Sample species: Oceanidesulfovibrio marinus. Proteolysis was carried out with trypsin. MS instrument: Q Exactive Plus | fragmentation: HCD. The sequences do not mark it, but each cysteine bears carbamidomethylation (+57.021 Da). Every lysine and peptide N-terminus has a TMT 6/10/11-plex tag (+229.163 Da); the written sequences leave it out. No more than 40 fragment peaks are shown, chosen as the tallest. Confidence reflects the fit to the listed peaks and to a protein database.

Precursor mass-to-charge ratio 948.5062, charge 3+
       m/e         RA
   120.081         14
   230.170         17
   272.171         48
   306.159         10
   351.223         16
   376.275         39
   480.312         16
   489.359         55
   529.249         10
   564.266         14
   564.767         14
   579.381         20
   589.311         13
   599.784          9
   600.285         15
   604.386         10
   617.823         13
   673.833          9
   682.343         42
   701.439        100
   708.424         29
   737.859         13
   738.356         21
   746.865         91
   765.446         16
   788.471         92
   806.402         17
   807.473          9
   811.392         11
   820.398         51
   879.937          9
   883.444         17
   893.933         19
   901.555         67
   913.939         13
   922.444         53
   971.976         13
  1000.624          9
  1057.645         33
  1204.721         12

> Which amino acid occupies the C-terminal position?
It is lysine (K).

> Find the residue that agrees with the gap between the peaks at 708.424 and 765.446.
Difference 57.022, in line with glycine (G) (residue mass 57.021).

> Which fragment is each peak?
701.439  y4
788.471  y5
746.865  b13++
901.555  y6
489.359  y2
922.444  b16++
820.398  b14++
682.343  b12++
376.275  y1
1057.645  y8
708.424  b4
738.356  b13-NH3++
579.381  b3
893.933  b15++
230.170  cleaved tag
351.223  y4++
480.312  b2
765.446  b5
120.081  imm(F)
913.939  b16-NH3++
589.311  b10++
617.823  b11++
737.859  b13-H2O++
971.976  b17++
1204.721  y9
811.392  b14-H2O++
604.386  y3
673.833  b12-NH3++
1000.624  y7

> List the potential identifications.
{"LHVEGPGSGNGEEFFGVISPDLK": "99%"}

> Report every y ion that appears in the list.
y1, y2, y3, y4, y5, y6, y7, y8 and y9.

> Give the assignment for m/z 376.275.
That peak, m/z 376.275, is y1: the last residue (K), charge 1+.